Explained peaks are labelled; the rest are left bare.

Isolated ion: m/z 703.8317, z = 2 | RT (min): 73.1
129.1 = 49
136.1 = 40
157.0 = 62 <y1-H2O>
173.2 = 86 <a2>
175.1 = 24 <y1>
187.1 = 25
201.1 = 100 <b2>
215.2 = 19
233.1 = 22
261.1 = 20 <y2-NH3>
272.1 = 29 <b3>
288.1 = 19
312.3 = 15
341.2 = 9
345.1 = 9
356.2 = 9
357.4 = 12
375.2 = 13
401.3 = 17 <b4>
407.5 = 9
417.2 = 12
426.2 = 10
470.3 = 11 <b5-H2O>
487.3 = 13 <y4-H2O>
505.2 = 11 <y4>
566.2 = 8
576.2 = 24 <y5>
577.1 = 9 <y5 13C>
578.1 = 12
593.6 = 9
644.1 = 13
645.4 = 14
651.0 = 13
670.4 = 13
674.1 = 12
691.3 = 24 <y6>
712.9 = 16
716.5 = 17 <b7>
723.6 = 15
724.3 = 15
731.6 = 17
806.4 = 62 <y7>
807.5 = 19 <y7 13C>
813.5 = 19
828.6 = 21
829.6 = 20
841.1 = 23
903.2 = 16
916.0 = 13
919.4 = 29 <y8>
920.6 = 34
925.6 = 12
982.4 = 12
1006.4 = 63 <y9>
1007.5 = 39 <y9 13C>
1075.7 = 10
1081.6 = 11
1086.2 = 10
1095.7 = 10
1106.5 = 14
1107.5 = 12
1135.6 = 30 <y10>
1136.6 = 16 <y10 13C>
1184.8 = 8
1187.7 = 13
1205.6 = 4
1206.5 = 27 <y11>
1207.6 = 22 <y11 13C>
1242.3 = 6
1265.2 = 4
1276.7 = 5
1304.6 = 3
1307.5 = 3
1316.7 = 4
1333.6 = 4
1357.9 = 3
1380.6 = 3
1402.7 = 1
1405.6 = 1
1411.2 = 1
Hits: {"SLAESIDDALNCR": "99%"}
Molecular formula: C56H95N17O23S | Monoisotopic mass: 1405.6507 Da | Precursor error: -1.3 ppm | Cleavages seen: 9 of 12 | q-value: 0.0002 | Protein match: IQ motif and SEC7 domain-containing protein 1 (Iqsec1, Q8R0S2) | Organism: Mus musculus | Measured neutral mass: 1405.649 Da | Order not fixed by the main ion series: S1-L2, L10-C12

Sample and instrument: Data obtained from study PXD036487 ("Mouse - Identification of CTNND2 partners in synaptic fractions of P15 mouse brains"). Derived from Mus musculus. Sample conditions: strain: Swiss; material: brain synaptic membrane fraction; time: postnatal day 15. Digested with trypsin. Precursors were fragmented using HCD; instrument: Orbitrap Fusion. Low-resolution MS/MS; allow 0.5 m/z on fragment masses.